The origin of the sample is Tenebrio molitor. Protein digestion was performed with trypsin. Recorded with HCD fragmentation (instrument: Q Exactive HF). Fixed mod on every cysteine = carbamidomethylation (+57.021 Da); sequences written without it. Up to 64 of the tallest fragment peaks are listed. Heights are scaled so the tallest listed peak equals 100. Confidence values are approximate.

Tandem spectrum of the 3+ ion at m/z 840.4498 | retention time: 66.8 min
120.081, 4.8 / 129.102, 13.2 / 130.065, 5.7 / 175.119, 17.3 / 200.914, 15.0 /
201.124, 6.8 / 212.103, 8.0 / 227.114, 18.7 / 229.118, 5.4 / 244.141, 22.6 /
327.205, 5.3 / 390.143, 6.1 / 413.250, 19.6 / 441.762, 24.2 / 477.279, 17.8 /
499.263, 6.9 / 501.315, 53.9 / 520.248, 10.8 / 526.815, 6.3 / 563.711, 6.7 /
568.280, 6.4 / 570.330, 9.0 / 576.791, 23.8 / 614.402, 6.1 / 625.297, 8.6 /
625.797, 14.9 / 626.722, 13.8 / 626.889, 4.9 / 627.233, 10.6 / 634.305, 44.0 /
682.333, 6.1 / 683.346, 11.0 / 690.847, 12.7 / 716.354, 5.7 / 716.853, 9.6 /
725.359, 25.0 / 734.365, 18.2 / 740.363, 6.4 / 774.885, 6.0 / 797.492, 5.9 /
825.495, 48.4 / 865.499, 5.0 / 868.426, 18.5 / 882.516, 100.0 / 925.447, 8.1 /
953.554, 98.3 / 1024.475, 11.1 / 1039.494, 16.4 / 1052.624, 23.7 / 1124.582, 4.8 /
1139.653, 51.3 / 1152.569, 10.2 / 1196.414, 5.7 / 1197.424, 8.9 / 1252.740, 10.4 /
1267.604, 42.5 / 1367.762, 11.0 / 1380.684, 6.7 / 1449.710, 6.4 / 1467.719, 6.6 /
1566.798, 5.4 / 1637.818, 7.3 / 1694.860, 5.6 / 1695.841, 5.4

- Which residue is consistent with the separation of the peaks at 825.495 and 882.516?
  For a gap of 57.021, the match is glycine (G), with residue mass 57.021.

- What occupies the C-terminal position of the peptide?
  Arginine, R.

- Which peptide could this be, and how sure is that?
  SRPTGPSGQGNLDISVAGPNIPTKR, 0.99

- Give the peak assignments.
  175.119: y1
201.124: internal-IS
212.103: internal-PN
227.114: b2-NH3
229.118: internal-LD
244.141: b2
327.205: internal-PTK
413.250: y7(2+)
441.762: y8(2+)
477.279: y9(2+)
499.263: b5
501.315: y4
520.248: b11(2+)
526.815: y10(2+)
568.280: b12-NH3(2+)
570.330: y11(2+)
576.791: b12(2+)
614.402: y5
625.297: b13-H2O(2+)
625.797: b13-NH3(2+)
634.305: b13(2+)
682.333: b14-NH3(2+)
683.346: b7
690.847: b14(2+)
725.359: b15-H2O(2+)
734.365: b15(2+)
740.363: b8
774.885: b16-H2O(2+)
825.495: y7
865.499: y8-NH3
868.426: b9
882.516: y8
925.447: b10
953.554: y9
1039.494: b11
1052.624: y10
1124.582: a12
1139.653: y11
1152.569: b12
1252.740: y12
1267.604: b13
1367.762: y13
1380.684: b14
1449.710: b15-H2O
1467.719: b15
1566.798: b16
1637.818: b17
1694.860: b18

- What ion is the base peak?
  The peak at m/z 882.516 is assigned to y8, which represents the last 8 residues (GPNIPTKR), charge 1+.